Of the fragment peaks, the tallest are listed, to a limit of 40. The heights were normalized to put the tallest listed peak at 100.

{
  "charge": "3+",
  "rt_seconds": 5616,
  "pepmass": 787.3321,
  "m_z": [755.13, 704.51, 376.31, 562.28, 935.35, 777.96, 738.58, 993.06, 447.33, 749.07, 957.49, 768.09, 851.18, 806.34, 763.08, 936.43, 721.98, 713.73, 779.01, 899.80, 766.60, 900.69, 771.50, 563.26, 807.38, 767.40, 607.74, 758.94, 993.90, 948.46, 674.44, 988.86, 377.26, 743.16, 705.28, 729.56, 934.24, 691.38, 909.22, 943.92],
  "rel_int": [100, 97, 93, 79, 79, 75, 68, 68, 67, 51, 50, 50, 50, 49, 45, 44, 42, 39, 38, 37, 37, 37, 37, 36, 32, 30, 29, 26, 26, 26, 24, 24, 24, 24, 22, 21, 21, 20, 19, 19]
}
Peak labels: 376.31 [y1 +K(tmt)], 447.33 [y2 +A], 562.28 [y3 +D], 691.38 [y4 +E], 806.34 [y5 +D], 935.35 [y6 +E], 713.73 [b10^2], 777.96 [b11^2 +E], 899.80 [b13^2 +DE], 957.49 [b14^2 +D], 993.06 [b15^2 +A], 607.74 [b9-H3PO4^2], 948.46 [b14-H2O^2], 943.92 [b15-H3PO4^2], 755.13 [precursor-H3PO4^3], 377.26 [y1 isotope], 563.26 [y3 isotope], 807.38 [y5 isotope], 936.43 [y6 isotope]
Peptide: (tmt)-ES(ph)SDS(ph)TNTTIEDEDAK(tmt) (speculative); else (tmt)-ES(ph)S(ph)DSTNTTIEDEDAK(tmt) (speculative); else (tmt)-ES(ph)SDSTNT(ph)TIEDEDAK(tmt) (speculative); else (tmt)-ES(ph)SDST(ph)NTTIEDEDAK(tmt) (speculative)
These differ only in where the modification sits.
Neutral mass: 2358.974 Da

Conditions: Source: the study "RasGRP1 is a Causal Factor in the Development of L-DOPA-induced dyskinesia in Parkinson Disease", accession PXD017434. Organism: Mus musculus. Recorded for this sample: material: striatum; treatment: L-DOPA; extract: phosphopeptide enrichment (Fe-NTA). Proteins were proteolysed with trypsin. These are CID spectra acquired on Orbitrap Fusion. Fragment tolerance: 0.5 m/z.